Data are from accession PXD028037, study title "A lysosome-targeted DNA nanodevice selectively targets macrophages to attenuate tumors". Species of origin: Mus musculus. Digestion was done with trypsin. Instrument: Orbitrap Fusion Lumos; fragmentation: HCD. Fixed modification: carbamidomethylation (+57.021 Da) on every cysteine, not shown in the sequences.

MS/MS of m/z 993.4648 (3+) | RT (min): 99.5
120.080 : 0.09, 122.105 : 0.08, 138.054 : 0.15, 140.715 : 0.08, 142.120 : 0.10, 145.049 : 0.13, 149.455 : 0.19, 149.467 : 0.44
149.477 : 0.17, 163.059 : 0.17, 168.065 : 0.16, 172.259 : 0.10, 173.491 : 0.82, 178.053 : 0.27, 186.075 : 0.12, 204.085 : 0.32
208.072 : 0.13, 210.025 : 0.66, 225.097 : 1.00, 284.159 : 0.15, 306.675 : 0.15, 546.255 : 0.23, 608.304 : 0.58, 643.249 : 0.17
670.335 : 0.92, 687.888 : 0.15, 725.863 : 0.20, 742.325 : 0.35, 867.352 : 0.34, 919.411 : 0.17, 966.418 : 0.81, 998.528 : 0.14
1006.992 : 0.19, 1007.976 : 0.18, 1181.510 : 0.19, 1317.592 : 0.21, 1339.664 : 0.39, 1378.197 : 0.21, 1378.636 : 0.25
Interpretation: SHPSEAEEVPVSFDQPPEGTHLPSYNK - 60% or other - 40%
Peaks accounted for:
- 608.304: y5
- 1339.664: y12
- 670.335: y12^2
- 1006.992: y18^2
- 225.097: b2
- 867.352: b8
- 966.418: b9
- 1378.636: b13-H2O
- 284.159: internal PVS
- 546.255: internal PVSFD
- 120.080: immonium F